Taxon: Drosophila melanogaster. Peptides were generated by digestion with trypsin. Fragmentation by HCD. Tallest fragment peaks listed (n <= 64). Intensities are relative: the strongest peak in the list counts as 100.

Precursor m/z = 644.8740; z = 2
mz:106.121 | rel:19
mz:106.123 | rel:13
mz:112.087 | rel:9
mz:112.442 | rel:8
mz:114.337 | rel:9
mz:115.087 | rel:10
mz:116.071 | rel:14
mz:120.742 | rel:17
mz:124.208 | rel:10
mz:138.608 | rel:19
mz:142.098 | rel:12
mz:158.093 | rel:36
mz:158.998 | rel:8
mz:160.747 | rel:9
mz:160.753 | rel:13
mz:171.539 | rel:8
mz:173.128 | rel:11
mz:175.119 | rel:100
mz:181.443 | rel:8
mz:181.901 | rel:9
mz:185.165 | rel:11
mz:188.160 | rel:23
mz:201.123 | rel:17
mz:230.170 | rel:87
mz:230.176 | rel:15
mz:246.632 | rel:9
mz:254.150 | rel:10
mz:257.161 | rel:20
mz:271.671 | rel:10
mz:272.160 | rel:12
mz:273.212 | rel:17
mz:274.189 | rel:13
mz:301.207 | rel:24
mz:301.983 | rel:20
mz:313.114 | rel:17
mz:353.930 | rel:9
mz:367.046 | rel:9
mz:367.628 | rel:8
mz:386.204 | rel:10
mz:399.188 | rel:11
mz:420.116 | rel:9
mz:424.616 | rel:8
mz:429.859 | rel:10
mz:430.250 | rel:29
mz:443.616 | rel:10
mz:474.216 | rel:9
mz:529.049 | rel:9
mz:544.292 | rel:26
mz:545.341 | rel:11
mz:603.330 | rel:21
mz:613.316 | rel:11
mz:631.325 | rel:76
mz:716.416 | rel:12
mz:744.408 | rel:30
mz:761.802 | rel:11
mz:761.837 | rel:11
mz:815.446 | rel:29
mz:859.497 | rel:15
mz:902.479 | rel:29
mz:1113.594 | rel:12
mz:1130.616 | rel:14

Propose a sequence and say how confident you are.
[+229.1629]-AENSIASLVR
Confidence: near certain, 99%

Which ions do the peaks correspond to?
112.087: R-NH3 immonium, 158.093: y1-NH3, 173.128: internal SI-CO, 175.119: y1, 201.123: internal SI, 230.170: tag ion, 254.150: internal SIA-H2O, 257.161: y2-NH3, 272.160: internal SIA, 273.212: a1, 274.189: y2, 301.207: b1, 386.204: internal NSIA, 430.250: b2, 544.292: b3, 545.341: y5, 603.330: a4, 613.316: b4-H2O, 631.325: b4, 716.416: a5, 744.408: b5, 815.446: b6, 859.497: y8, 902.479: b7

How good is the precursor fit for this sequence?
The expected m/z is 644.8748, making the error -1.2 ppm.

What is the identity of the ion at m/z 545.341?
Peak m/z 545.341 -> y5: the last 5 residues (ASLVR), charge 1+.

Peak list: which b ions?
b1, b2, b3, b4, b5, b6 and b7.

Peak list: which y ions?
y1, y2, y5 and y8.